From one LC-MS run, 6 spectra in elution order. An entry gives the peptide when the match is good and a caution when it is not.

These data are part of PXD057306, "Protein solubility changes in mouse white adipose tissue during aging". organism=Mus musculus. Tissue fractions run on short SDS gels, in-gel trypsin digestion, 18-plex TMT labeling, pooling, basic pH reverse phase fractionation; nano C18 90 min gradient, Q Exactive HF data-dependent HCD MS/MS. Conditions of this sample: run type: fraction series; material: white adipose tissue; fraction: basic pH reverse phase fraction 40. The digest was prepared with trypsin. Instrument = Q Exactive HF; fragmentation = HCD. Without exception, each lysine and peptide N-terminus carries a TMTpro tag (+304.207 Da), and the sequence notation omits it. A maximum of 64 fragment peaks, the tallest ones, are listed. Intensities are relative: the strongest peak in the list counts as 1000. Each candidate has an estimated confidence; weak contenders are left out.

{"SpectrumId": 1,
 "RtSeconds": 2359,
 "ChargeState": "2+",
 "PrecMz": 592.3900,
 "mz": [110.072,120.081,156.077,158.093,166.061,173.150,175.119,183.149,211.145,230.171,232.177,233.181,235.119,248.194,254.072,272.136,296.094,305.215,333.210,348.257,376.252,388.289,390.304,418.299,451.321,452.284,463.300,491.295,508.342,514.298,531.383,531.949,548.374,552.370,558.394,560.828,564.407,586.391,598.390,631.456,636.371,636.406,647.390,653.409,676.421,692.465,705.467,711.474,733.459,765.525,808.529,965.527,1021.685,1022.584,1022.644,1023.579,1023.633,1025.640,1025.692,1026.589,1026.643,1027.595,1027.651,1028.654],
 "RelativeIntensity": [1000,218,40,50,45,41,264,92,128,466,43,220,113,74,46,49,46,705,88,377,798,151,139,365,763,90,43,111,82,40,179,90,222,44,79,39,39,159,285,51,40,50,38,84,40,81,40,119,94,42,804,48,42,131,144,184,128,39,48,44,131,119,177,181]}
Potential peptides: none found
Neutral mass: 1182.765 Da

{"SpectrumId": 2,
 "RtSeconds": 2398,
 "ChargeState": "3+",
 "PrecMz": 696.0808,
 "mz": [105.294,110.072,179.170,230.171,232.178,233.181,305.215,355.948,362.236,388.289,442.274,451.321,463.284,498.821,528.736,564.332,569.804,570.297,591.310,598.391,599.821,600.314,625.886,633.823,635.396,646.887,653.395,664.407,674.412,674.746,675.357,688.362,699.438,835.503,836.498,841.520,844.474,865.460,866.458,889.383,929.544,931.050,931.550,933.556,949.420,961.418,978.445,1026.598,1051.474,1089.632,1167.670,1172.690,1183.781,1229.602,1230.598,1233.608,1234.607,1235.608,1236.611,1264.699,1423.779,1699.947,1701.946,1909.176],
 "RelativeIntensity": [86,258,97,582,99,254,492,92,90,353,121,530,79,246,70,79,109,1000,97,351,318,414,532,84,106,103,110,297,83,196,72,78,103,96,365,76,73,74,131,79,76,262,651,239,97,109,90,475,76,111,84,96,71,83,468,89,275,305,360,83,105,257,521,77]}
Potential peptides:
1) GTTKPM(+15.99)FTFK	fairly high
Elemental formula: C78[13C]21H159N15[15N]6O24S
Explained intensity: 20%
Protein: Synaptopodin-2 (Synpo2, Q91YE8)
Position in protein: 683-692
Species: Mus musculus
Neutral mass: 2085.221 Da
Ion assignments: 305.215 (cleaved tag); 362.236 (b1); 451.321 (y1); 463.284 (b2); 498.821 (b4(2+)); 564.332 (b3); 598.391 (y2); 674.746 (precursor-CH4SO(3+)); 699.438 (y3); 929.544 (y5-CH4SO); 1026.598 (y6-CH4SO)

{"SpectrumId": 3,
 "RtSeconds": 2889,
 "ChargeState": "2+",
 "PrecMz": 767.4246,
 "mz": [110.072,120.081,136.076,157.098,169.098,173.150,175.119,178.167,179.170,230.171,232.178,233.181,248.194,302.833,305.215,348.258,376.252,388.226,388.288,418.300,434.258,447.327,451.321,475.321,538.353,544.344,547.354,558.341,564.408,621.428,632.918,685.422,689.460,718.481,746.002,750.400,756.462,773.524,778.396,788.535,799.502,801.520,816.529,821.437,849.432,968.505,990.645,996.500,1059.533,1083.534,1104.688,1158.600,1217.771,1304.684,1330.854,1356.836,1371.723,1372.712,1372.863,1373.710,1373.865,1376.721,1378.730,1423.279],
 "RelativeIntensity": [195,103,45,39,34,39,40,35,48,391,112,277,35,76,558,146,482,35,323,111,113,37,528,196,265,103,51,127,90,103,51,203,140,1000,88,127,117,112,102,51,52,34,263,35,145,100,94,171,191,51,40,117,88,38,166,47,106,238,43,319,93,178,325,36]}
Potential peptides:
1) ESEQAFSK	medium
Neutral mass: 1532.835 Da
Ion assignments: 120.081 (Imm-F); 305.215 (cleaved tag); 434.258 (b1); 451.321 (y1); 538.353 (y2); 685.422 (y3); 750.400 (a4); 756.462 (y4); 778.396 (b4); 821.437 (a5); 849.432 (b5); 968.505 (a6); 996.500 (b6); 1083.534 (b7)

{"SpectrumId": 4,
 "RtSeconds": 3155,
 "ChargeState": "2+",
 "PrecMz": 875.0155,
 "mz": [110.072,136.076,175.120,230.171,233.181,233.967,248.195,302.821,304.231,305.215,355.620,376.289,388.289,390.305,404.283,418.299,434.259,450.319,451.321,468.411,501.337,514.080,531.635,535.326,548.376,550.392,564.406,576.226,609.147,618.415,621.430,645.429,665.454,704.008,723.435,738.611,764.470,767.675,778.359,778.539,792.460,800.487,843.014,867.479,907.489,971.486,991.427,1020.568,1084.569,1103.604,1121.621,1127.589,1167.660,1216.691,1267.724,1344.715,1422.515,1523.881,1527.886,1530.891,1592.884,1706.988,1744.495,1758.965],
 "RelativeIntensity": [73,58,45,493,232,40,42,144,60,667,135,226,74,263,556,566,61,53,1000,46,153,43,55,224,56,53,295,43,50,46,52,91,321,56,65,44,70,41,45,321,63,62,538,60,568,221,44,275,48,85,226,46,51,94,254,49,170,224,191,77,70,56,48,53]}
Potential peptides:
1) LM(+15.99)QYDITIK	medium
Neutral mass: 1748.016 Da
Ion assignments: 136.076 (Imm-Y); 305.215 (cleaved tag); 390.305 (a1); 418.299 (b1); 451.321 (y1); 501.337 (b2-CH4SO); 564.406 (y2); 665.454 (y3); 778.539 (y4); 792.460 (b4-CH4SO); 843.014 (precursor-CH4SO(2+)); 907.489 (b5-CH4SO); 971.486 (b5); 1020.568 (b6-CH4SO); 1084.569 (b6); 1121.621 (b7-CH4SO); 1167.660 (y7-NH3); 1267.724 (y8-CH4SO)

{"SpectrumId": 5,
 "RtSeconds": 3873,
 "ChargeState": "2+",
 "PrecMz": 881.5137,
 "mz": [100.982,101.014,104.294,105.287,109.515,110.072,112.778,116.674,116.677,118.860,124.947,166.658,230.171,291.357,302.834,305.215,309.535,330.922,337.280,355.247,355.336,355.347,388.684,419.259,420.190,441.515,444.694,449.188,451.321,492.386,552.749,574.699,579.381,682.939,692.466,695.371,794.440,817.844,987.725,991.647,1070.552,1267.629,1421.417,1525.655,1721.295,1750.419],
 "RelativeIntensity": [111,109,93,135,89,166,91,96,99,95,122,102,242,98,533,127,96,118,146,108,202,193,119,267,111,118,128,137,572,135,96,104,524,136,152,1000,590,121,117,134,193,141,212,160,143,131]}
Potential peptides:
1) NFEVFEIGAK	medium
Neutral mass: 1761.013 Da
Ion assignments: 305.215 (cleaved tag); 419.259 (b1); 451.321 (y1); 579.381 (y3); 692.466 (y4); 695.371 (b3); 794.440 (b4); 1070.552 (b6)

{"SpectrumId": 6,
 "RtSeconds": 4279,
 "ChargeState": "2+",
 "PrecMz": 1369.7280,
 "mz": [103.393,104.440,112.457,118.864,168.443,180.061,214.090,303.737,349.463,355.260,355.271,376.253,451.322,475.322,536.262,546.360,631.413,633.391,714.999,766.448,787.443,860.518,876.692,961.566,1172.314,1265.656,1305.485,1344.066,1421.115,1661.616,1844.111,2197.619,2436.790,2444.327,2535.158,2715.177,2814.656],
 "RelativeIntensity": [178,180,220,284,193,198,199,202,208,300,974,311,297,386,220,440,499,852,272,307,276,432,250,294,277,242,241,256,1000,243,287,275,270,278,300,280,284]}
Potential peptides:
1) AVASLNTPFM(+15.99)PPDPDVSPMK	fairly high
Elemental formula: C110[13C]14H198N24[15N]4O36S2
Explained intensity: 27%
Protein: Bifunctional epoxide hydrolase 2 (Ephx2, P34914)
Position in protein: 352-371
Species: Mus musculus
Neutral mass: 2737.441 Da
Ion assignments: 376.253 (b1); 451.322 (y1); 475.322 (b2); 546.360 (b3); 633.391 (b4); 766.448 (y4); 860.518 (b6); 961.566 (b7)